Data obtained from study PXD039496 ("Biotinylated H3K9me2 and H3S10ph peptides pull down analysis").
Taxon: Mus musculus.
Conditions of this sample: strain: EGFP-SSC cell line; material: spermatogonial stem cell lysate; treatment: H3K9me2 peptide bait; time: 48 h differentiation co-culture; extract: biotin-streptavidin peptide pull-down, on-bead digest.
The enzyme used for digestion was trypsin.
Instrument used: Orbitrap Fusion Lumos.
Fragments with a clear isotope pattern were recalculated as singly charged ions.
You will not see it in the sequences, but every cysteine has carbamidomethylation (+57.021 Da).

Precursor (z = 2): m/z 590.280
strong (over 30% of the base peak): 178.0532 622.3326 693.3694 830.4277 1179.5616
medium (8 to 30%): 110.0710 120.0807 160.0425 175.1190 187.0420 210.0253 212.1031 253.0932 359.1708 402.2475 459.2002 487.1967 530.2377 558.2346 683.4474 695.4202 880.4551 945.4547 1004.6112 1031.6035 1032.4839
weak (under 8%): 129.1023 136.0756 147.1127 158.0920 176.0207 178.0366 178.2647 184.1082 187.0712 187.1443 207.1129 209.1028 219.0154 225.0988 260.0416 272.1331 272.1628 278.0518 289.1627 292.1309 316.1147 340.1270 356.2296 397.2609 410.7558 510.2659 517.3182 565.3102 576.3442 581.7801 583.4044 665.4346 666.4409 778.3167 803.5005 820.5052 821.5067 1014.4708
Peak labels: 175.1190: y1+; 289.1627: y3+; 402.2475: y4+; 565.3102: y5+; 622.3326: y6+; 693.3694: y7+; 830.4277: y8+; 945.4547: y9+; 1032.4839: y10+; 487.1967: b4+; 558.2346: b5+; 778.3167: b7+; 158.0920: y1-NH3+; 272.1331: y3-NH3+; 1014.4708: y10-H2O+; 207.1129: a2+; 459.2002: a4+; 530.2377: a5+; 1179.5616: precursor+; 209.1028: int(HA); 225.0988: int(DH-CO); 253.0932: int(DH); 292.1309: int(AGY); 340.1270: int(SDH); 110.0710: imm H; 120.0807: imm F; 136.0756: imm Y
Rank 1: FSDHAGYLGGR (confident)
Mods: none; Elemental formula: C52H74N16O16; Intensity explained: 64%; Backbone bonds with an ion: 9 of 10; Neutral mass: 1178.545 Da